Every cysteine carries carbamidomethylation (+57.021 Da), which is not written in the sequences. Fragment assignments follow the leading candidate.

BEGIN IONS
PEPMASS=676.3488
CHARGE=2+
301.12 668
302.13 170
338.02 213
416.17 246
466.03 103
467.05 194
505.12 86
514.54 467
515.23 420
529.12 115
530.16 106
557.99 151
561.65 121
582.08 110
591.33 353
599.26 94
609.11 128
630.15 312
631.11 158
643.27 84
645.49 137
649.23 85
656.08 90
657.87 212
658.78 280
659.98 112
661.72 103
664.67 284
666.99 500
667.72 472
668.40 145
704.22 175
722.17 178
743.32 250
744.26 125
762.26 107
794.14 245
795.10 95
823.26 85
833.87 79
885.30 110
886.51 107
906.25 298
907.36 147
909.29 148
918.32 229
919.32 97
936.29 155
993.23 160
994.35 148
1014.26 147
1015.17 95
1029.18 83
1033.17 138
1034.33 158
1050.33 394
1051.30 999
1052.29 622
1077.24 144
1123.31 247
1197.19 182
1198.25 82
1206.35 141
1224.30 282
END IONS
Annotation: y3 +PGK = 301.12, y4 +D = 416.17, y5 +L = 529.12, y6 +T = 630.15, y7 +I = 743.32, y8 +Y = 906.25, y9 +S = 993.23, y10 +G = 1050.33, y11^2+ +F = 599.26, b6 = 609.11, b7 +I = 722.17, b8 +T = 823.26, b9 +L = 936.29, b10 +D = 1051.30, b7-18 = 704.22, b9-18 = 918.32, precursor-18^2+ = 666.99, y6 13C = 631.11, y7 13C = 744.26, y8 13C = 907.36, b9-18 13C = 919.32, b10 13C = 1052.29
Hits:
1. GPFGSYITLDPGK - 99%
PTMs: none; Calculated mass: 1350.6820 Da; Precursor error: +0.8 ppm; Backbone bonds with an ion: 9 of 12; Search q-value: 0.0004; Species: Ceratopteris richardii; Neutral mass: 1350.683 Da; Residues whose order the peaks leave open: G1-P2, P11-K13

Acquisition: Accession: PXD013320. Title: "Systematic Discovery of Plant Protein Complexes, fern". The biological source of the sample is Ceratopteris richardii. Native protein complexes of fern (Ceratopteris richardii) frond extract were separated by size exclusion chromatography to profile co-fractionating proteins. Runs are consecutive fractions of a single separation, with no treatment comparison. Experimental condition: run type: fraction series; material: frond extract; extract: native extract, size exclusion chromatography. Protease for the digest: trypsin. Mass spectrometer used: Orbitrap Fusion. Low-resolution MS/MS; allow 0.5 m/z on fragment masses.